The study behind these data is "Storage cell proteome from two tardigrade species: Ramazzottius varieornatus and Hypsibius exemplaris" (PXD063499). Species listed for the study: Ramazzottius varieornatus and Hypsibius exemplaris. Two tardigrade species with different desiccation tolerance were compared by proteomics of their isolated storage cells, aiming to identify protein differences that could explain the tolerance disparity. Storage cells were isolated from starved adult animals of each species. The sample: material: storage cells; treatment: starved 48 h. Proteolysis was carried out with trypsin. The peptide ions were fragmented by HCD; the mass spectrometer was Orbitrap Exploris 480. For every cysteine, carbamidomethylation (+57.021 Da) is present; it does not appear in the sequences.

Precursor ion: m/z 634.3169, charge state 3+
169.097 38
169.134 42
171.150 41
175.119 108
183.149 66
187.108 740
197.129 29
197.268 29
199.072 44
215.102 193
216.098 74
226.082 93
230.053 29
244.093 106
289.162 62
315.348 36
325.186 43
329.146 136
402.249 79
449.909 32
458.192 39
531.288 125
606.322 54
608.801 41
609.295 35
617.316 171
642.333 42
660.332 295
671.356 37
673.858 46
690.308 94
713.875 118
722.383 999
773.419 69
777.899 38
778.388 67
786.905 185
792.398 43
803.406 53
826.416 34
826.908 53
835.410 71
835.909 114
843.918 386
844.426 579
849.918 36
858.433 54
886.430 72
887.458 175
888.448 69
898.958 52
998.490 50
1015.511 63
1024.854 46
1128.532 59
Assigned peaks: nothing assigned
Sequence: unknown
Precursor neutral mass: 1899.929 Da